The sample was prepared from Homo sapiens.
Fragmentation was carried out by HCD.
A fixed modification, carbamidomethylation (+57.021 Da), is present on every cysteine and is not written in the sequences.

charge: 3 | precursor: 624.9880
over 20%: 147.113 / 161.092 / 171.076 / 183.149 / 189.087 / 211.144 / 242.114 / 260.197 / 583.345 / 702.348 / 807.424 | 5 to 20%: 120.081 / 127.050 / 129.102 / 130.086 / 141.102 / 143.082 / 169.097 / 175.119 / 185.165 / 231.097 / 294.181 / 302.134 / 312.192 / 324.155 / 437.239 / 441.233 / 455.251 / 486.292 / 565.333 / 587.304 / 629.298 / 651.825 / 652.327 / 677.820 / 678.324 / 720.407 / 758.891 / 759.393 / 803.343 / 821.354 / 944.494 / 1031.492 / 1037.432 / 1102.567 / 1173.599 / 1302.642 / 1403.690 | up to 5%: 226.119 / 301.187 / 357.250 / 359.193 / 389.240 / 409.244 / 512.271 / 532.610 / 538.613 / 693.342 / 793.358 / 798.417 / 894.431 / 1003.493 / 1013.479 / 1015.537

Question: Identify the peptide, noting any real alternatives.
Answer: TSAPLTEASAHSHPPEIK (0.99)

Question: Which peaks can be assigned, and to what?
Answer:
- y1-18, 129.102
- y1-17, 130.086
- AP-28 internal, 141.102
- y1, 147.113
- a2, 161.092
- AP internal, 169.097
- b2-18, 171.076
- PL-28 internal, 183.149
- b2, 189.087
- PL internal, 211.144
- TE internal, 231.097
- b3-18, 242.114
- y2, 260.197
- PLT-18 internal, 294.181
- TEA internal, 302.134
- PLT internal, 312.192
- PPE internal, 324.155
- y3, 389.240
- PPEI internal, 437.239
- PLTE internal, 441.233
- y4, 486.292
- PLTEA internal, 512.271
- y15^3, 538.613
- y5-18, 565.333
- y5, 583.345
- y11^2, 587.304
- y12^2, 651.825
- y12^2 isotope, 652.327
- y13-18^2, 693.342
- y13^2, 702.348
- y6, 720.407
- y14^2, 758.891
- y14^2 isotope, 759.393
- y15-18^2, 798.417
- y8, 944.494
- y9, 1015.537
- y10, 1102.567
- y11, 1173.599
- y12, 1302.642
- y13, 1403.690